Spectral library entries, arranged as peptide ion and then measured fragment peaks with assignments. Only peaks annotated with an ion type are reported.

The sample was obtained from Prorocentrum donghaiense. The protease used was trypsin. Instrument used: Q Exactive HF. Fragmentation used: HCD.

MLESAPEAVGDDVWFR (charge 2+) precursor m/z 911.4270
102.055 68 imm(E)
104.053 158 imm(M)
120.081 161 imm(F)
159.092 96 imm(W)
175.119 179 y1
199.106 58 PE-28 internal
217.137 550 a2
227.103 144 PE internal
245.132 350 b2
270.108 146 ESA-18 internal
288.118 80 ESA internal
298.139 168 APE internal
322.187 61 y2
374.174 125 b3
443.193 80 b4-18
508.266 88 y3
607.334 209 y4
722.363 159 y5
894.407 341 y7
993.477 149 y8
1064.515 165 y9
1193.559 71 y10
1290.610 999 y11
1361.648 73 y12
1448.678 114 y13
ID confidence: firm

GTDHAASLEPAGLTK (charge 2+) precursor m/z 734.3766
110.071 872 imm(H)
129.102 887 y1-18
130.086 307 y1-17
147.112 678 y1
209.103 217 HA internal
226.118 241 PAG internal
248.160 650 y2
383.167 827 a4
411.159 475 b4
418.266 262 y4
454.203 494 a5
482.199 617 b5
553.238 336 b6
586.355 999 y6
882.395 353 b9
915.508 356 y9
969.535 667 y10-17
986.548 555 y10
1040.561 349 y11-17
1057.583 408 y11
ID confidence: firm

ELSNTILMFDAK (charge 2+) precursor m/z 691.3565
102.055 172 a1
120.081 448 imm(F)
129.103 235 y1-18
130.086 49 y1-17
147.113 172 y1
200.139 36 y2-18
202.081 74 SN internal
215.138 999 a2
216.097 61 NT internal
218.150 351 y2
225.123 89 b2-18
243.134 214 b2
245.133 53 LM internal
285.118 163 SNT-18 internal
303.130 66 SNT internal
312.154 52 b3-18
333.176 158 y3
394.144 64 MFD internal
480.246 222 y4
527.246 82 b5-18
611.278 251 y5
724.368 438 y6
837.452 216 y7
938.496 74 y8
1035.510 46 y9-17
1139.569 89 y10
ID confidence: firm

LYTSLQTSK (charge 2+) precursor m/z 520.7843
101.071 33 imm(Q)
129.102 156 y1-18
130.086 70 y1-17
136.075 999 imm(Y)
147.112 126 y1
234.144 91 y2
242.149 38 LQ internal
249.159 655 a2
277.154 133 b2
335.191 140 y3
430.230 38 TSLQ internal
445.240 41 y4-18
446.223 52 y4-17
463.250 69 y4
576.334 72 y5
663.365 137 y6
746.403 42 y7-18
764.412 448 y7
909.465 71 y8-18
927.475 93 y8
ID confidence: firm

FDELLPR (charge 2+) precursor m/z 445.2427
102.055 31 imm(E)
120.081 999 imm(F)
175.119 95 y1
215.138 42 EL-28 internal
235.107 156 a2
243.132 16 EL internal
245.076 36 DE internal
255.144 146 y2-17
263.102 148 b2
272.171 163 y2
358.157 18 DEL internal
385.256 101 y3
392.143 45 b3
498.338 149 y4
609.370 43 y5-18
627.382 220 y5
742.407 192 y6
ID confidence: firm

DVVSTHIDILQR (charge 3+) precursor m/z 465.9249
110.071 233 imm(H)
175.118 94 y1
187.107 999 a2
215.103 135 b2
223.154 50 HI-28 internal
239.113 63 TH internal
251.147 20 HI internal
326.146 53 STH internal
416.260 44 y3
425.216 53 b8-18^2
529.341 103 y4
644.373 203 y5
757.453 182 y6
894.517 50 y7
ID confidence: firm